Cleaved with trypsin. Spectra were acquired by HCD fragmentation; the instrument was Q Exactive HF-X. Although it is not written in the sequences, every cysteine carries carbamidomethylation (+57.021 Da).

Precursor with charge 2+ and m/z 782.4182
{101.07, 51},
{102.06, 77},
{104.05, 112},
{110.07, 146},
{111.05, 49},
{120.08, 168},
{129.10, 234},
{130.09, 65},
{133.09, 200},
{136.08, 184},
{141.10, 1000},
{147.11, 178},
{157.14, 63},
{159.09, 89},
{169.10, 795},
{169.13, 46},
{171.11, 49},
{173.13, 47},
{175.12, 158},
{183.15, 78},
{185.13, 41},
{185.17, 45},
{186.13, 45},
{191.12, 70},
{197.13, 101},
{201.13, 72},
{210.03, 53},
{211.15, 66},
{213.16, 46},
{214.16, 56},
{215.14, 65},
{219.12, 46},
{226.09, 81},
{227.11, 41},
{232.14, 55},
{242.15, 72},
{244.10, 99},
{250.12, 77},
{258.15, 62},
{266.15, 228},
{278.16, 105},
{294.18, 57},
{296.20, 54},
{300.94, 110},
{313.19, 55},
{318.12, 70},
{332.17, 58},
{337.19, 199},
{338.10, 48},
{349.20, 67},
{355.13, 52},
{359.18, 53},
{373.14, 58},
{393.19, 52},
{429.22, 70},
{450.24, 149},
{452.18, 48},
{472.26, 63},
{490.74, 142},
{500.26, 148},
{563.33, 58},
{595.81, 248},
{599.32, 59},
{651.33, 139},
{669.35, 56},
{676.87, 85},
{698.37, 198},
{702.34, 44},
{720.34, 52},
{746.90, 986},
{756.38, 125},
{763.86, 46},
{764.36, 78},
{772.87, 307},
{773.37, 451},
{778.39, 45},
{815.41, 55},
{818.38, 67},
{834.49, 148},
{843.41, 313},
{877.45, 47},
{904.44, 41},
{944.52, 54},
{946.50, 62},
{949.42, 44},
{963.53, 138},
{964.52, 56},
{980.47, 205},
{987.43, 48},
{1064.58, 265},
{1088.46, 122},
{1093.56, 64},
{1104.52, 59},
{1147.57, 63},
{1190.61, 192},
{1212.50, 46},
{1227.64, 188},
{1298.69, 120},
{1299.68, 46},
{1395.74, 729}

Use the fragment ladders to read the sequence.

The precursor m/z of 782.4182 at charge 2+ translates to a neutral mass of 1562.822 Da.

From a start of water plus a proton (19.018), the y ions read from the C-terminal end:
y1 147.11: +128.09 = K
y2 278.16: +131.05 = M
y3 349.20: +71.04 = A
y4 450.24: +101.04 = T
y5 563.33: +113.09 = L/I
y(n) 834.49: +271.16 = an unread stretch
y(n) 963.53: +129.04 = E
y(n) 1064.58: +101.05 = T
y(n) 1227.64: +163.06 = Y
y(n) 1298.69: +71.05 = A
y(n) 1395.74: +97.05 = P
The whole peptide (MH+) lies 168.09 above the last y ion, matching possibly A + P (order not shown)

b ladder, starting at 1.007 for a proton, read from the N-terminus:
b2 169.10: +168.09 = possibly A + P (order not shown)
b3 266.15: +97.05 = P
b4 337.19: +71.04 = A
b5 500.26: +163.07 = Y

Result: <168.09>PAYTE<271.16>LTAMK, incomplete where a mass is shown. Read L as L or I.

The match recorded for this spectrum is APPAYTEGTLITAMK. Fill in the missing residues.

- AP: calculated 168.090, observed 168.09
- GTL: calculated 271.153, observed 271.16
The whole peptide comes to 1562.801 Da, against 1562.822 measured.

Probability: 99%
Peaks accounted for:
* 102.06 = Imm-E
* 104.05 = Imm-M
* 129.10 = y1-H2O+
* 130.09 = y1-NH3+
* 136.08 = Imm-Y
* 141.10 = a2+
* 147.11 = y1+
* 169.10 = b2+
* 197.13 = internal-TL-H2O
* 215.14 = internal-TL
* 266.15 = b3+
* 278.16 = y2+
* 332.17 = y3-NH3+
* 337.19 = b4+
* 349.20 = y3+
* 429.22 = internal-PPAY
* 450.24 = y4+
* 472.26 = a5+
* 500.26 = b5+
* 563.33 = y5+
* 698.37 = y13++
* 746.90 = y14++
* 834.49 = y8+
* 946.50 = y9-NH3+
* 963.53 = y9+
* 1064.58 = y10+
* 1227.64 = y11+
* 1298.69 = y12+
* 1395.74 = y13+